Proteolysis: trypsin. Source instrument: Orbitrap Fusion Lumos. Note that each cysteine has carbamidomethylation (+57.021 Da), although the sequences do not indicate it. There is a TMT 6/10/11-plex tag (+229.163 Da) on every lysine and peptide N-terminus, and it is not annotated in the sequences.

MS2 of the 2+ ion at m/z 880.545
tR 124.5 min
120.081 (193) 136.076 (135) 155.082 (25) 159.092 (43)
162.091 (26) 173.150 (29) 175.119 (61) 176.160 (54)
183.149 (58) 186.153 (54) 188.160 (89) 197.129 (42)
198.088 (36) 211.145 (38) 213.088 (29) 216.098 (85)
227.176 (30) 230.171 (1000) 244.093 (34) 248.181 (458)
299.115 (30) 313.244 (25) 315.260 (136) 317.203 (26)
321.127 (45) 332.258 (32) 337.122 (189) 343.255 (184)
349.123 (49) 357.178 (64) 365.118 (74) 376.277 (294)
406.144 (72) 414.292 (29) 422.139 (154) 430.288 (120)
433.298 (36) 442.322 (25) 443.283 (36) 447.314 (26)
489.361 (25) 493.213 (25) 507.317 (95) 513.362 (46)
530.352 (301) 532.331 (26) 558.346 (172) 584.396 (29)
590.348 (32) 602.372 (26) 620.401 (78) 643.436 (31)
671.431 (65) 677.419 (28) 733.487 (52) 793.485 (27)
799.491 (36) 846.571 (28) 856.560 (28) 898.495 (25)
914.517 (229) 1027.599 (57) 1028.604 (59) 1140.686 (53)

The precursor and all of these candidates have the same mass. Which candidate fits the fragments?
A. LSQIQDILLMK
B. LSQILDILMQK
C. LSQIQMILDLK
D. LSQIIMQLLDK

A fits best. Series b and y, matched ions: 13 for A, 5 for B, 7 for C and 5 for D.

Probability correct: 99%
Ions assigned: intact tag 230.171, a3 530.352, y1 376.277, b6 914.517, b1 343.255, b3 558.346, a1 315.260, b2 430.288, y2 507.317, y3 620.401, b4 671.431, int(IQD) 357.178, b7 isotope 1028.604, b7 1027.599, b8 1140.686, y4 733.487, b5 799.491, a4 643.436, y5 846.571